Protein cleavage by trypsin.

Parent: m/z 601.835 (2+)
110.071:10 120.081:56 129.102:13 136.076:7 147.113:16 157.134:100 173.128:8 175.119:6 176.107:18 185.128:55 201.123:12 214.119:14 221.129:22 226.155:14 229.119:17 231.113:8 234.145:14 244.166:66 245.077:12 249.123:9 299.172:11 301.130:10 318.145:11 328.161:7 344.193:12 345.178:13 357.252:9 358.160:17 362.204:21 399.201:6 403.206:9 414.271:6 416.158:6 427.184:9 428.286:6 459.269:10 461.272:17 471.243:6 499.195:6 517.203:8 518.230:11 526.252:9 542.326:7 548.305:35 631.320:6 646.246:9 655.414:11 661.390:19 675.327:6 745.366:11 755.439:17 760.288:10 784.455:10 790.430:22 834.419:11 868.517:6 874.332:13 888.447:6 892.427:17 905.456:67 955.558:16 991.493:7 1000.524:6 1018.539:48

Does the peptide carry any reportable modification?
No, nothing to report.

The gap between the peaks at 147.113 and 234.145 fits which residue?
Observed 87.032, residue mass 87.032, matched to serine (S).

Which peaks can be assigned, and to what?
y1+ +K = 147.113 | y2+ +S = 234.145 | y3+ +Q = 362.204 | y4+ +V = 461.272 | y5+ +S = 548.305 | y6+ +L = 661.390 | y7+ +E = 790.430 | y8+ +D = 905.456 | y9+ +I = 1018.539 | b2+ +AI = 185.128 | y1-H2O+ = 129.102 | y3-H2O+ = 344.193 | y3-NH3+ = 345.178 | y9-H2O+ = 1000.524 | a2+ = 157.134 | int LS-CO = 173.128 | int LS = 201.123 | int ID = 229.119 | int DE = 245.077 | int IDE = 358.160 | int IIDE = 471.243

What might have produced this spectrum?
AIIDELSVQSK (high); alternatively LALANNFVQGR (very low)
Another sequence also explains some of the peaks.